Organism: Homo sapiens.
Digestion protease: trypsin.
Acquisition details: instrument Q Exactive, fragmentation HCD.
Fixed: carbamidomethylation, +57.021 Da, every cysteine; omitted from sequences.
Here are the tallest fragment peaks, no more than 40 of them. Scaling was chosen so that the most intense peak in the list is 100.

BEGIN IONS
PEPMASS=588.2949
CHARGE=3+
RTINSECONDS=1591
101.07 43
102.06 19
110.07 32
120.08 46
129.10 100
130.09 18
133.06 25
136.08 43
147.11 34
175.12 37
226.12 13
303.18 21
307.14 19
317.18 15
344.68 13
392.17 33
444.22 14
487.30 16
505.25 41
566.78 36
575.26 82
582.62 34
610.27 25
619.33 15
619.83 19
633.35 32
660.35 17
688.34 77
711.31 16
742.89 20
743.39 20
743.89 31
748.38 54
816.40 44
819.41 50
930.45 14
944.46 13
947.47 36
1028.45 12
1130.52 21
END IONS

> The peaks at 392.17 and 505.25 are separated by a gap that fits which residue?
The two peaks differ by 113.08; this matches leucine or isoleucine (L/I), residue mass 113.08.

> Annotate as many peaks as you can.
575.26 (b5) | 688.34 (b6) | 748.38 (y6) | 819.41 (y7) | 816.40 (b7) | 101.07 (imm. Q) | 505.25 (y4) | 175.12 (y1) | 947.47 (y8) | 582.62 (prec-NH3+++) | 392.17 (y3) | 633.35 (y5) | 1130.52 (b10) | 102.06 (imm. E) | 660.35 (a6) | 317.18 (y5++) | 444.22 (b4) | 930.45 (y8-NH3) | 944.46 (b8) | 344.68 (b6++)

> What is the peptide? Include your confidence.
{"RAESMLQQADKLGCR": "99%"}

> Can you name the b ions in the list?
b4, b5, b6, b7, b8 and b10.

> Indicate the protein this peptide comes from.
Plastin-3 (PLS3, P13797), residues 336 to 350.